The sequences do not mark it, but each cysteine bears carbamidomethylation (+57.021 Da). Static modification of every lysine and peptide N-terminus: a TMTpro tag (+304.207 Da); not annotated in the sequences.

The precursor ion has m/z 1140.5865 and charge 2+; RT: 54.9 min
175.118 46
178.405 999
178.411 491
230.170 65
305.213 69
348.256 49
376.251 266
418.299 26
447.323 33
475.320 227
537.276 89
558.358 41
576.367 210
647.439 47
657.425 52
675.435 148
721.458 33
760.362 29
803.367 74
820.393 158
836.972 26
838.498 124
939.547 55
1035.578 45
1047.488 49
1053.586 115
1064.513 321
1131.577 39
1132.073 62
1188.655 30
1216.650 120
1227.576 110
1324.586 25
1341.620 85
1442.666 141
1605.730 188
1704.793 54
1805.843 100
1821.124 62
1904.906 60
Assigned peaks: y1 175.118; tag ion 305.213; a1 348.256; b1 376.251; a2 447.323; b2 475.320; y4 537.276; b3-H2O 558.358; b3 576.367; a4 647.439; b4-H2O 657.425; b4 675.435; y13++ 803.367; y7 820.393; b5 838.498; b6 939.547; b7-H2O 1035.578; y9-NH3 1047.488; b7 1053.586; y9 1064.513; precursor-H2O++ 1131.577; precursor-NH3++ 1132.073; a8 1188.655; b8 1216.650; y10 1227.576; y11-NH3 1324.586; y11 1341.620; y12 1442.666; y13 1605.730; y14 1704.793; y15 1805.843; y16 1904.906
Peptide: AVTVYTNYPFPGETFNR - 99%
Modified residues: only the fixed ones
Chemical formula: C100[13C]7H155N23[15N]2O30
Calculated mass: 2279.1547 Da
Share of listed intensity explained: 65%
Bonds covered: 11 of 16
Protein's organism: Homo sapiens
Stretches of unproven order: P9-F10, P11-E13, T14-N16

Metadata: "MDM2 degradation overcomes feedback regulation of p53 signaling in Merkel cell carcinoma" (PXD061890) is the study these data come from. Organism of origin: Homo sapiens. The proteins had been digested by trypsin. Instrument: Orbitrap Fusion Lumos (fragmentation by HCD).